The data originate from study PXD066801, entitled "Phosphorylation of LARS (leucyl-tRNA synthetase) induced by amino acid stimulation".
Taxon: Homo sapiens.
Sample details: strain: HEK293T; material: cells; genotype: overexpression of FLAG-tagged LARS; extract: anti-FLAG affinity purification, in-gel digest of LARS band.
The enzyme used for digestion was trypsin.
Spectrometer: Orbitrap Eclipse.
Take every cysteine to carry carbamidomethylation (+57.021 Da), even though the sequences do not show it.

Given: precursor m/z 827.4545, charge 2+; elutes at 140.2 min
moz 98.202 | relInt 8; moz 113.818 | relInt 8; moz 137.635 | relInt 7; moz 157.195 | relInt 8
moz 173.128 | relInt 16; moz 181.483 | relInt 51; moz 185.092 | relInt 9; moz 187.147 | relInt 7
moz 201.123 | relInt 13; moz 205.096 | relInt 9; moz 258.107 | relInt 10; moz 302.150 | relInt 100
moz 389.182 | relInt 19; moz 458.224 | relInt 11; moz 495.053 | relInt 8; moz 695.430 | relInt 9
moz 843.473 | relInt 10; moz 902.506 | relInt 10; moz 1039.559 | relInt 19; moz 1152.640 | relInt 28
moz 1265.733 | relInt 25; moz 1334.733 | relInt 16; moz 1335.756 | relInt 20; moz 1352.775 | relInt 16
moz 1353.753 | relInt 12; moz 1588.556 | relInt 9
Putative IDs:
- SLQELFLAHILSPW - 99%
Monoisotopic mass: 1652.8926 Da | Cleavage: one end was not made by the enzyme | Residues whose order the peaks leave open: S1-L2, Q3-E4, L5-A8
Annotation:
moz 98.202 | relInt 8 | label ?; moz 113.818 | relInt 8 | label ?; moz 137.635 | relInt 7 | label ?; moz 157.195 | relInt 8 | label ?
moz 173.128 | relInt 16 | label a2+; moz 181.483 | relInt 51 | label ?; moz 185.092 | relInt 9 | label int(SP); moz 187.147 | relInt 7 | label ?
moz 201.123 | relInt 13 | label b2+; moz 205.096 | relInt 9 | label y1+; moz 258.107 | relInt 10 | label int(QE); moz 302.150 | relInt 100 | label y2+
moz 389.182 | relInt 19 | label y3+; moz 458.224 | relInt 11 | label b4+; moz 495.053 | relInt 8 | label ?; moz 695.430 | relInt 9 | label ?
moz 843.473 | relInt 10 | label ?; moz 902.506 | relInt 10 | label b8+; moz 1039.559 | relInt 19 | label b9+; moz 1152.640 | relInt 28 | label b10+
moz 1265.733 | relInt 25 | label b11+; moz 1334.733 | relInt 16 | label b12-H2O+; moz 1335.756 | relInt 20 | label ?; moz 1352.775 | relInt 16 | label b12+
moz 1353.753 | relInt 12 | label ?; moz 1588.556 | relInt 9 | label ?